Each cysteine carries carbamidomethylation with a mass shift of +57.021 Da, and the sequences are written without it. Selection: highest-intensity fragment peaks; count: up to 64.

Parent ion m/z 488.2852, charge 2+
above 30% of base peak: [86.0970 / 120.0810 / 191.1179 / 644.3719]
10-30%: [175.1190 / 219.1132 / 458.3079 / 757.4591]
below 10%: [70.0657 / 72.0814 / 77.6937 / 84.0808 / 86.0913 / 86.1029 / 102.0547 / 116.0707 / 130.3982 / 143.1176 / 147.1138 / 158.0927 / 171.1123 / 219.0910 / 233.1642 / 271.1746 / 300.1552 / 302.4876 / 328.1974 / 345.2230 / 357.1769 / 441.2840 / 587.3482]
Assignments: 175.1190 [y1 +R]; 345.2230 [y3 +GI]; 458.3079 [y4 +L]; 587.3482 [y5 +E]; 644.3719 [y6 +G]; 757.4591 [y7 +L]; 219.1132 [b2 +AF]; 158.0927 [y1-NH3]; 271.1746 [y2-NH3]; 328.1974 [y3-NH3]; 441.2840 [y4-NH3]; 191.1179 [a2]; 143.1176 [int. LG-CO]; 171.1123 [int. LG]; 300.1552 [int. LGE]; 357.1769 [int. GELG]; 86.0970 [imm. L/I]; 102.0547 [imm. E]; 120.0810 [imm. F]
Peptide call: AFLGELGIR (99%)
Matched intensity: 92%
Cleavages seen: 6 of 8
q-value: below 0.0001
Observed mass: 974.556 Da
Order taken from the database: A1-F2, G7-I8

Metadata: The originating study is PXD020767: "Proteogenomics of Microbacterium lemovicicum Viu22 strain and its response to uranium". The sample analysed here came from Microbacterium sp. LEw-1055. Experimental condition: strain: Viu22. The peptides result from digestion with trypsin. The data come from Q Exactive HF.